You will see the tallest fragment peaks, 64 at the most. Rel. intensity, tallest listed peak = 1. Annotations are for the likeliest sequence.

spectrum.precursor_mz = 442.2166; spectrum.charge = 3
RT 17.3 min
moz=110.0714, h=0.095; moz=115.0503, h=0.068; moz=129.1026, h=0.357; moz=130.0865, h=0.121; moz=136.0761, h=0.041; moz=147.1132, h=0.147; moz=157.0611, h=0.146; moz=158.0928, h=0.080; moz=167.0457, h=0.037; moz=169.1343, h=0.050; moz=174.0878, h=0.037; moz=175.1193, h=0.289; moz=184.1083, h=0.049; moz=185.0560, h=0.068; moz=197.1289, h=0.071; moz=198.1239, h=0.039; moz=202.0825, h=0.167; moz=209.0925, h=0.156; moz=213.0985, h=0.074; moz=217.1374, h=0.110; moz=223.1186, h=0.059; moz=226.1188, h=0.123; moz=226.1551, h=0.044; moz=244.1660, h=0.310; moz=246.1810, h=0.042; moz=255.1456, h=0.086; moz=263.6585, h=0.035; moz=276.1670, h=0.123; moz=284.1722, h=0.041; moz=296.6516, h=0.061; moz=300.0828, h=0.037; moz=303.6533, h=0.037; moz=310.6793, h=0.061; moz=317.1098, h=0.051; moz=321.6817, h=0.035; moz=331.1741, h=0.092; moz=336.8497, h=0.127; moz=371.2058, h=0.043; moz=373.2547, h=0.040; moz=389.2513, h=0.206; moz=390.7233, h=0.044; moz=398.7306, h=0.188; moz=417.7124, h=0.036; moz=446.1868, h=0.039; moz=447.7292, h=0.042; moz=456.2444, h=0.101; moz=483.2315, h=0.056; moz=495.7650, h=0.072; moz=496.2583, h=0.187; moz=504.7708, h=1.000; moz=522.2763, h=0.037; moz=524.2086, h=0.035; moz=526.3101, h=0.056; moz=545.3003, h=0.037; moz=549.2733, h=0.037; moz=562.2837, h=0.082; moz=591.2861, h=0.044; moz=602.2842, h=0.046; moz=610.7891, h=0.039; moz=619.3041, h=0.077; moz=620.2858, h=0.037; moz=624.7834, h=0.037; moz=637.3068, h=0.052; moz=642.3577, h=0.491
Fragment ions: 175.1193: y1 +R | 276.1670: y2 +T | 389.2513: y3 +L | 526.3101: y4 +H | 263.6585: y4^2 | 398.7306: y6^2 +RN | 456.2444: y7^2 +D | 504.7708: y8^2 +P | 336.8497: y8^3 | 562.2837: y9^2 +D | 619.3041: y10^2 +N | 202.0825: b2 +SN | 317.1098: b3 +D | 158.0928: y1-NH3 | 255.1456: y4-NH3^2 | 447.7292: y7-NH3^2 | 495.7650: y8-H2O^2 | 496.2583: y8-NH3^2 | 610.7891: y10-NH3^2 | 185.0560: b2-NH3 | 300.0828: b3-NH3 | 174.0878: a2 | 483.2315: int PDRN | 620.2858: int PDRNH | 110.0714: Imm-H
Candidates: {"SNDPDRNHLTR": 0.99}
Modifications: none
Formula: C52H85N21O20
Intensity explained: 50%
Bonds covered: 9 of 10
From protein: Basigin (BSG, P35613)
Protein positions: 111-121
Order not fixed by the main ion series: R6-N7

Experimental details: The sample was sourced from Homo sapiens. Experimental condition: clinical group: histologically normal; time: adult; material: retina; extract: SDS-PAGE gel protein fractionation; method: gel fractionation, LTQ Orbitrap Elite; fraction: 13. Precursors were fragmented using HCD.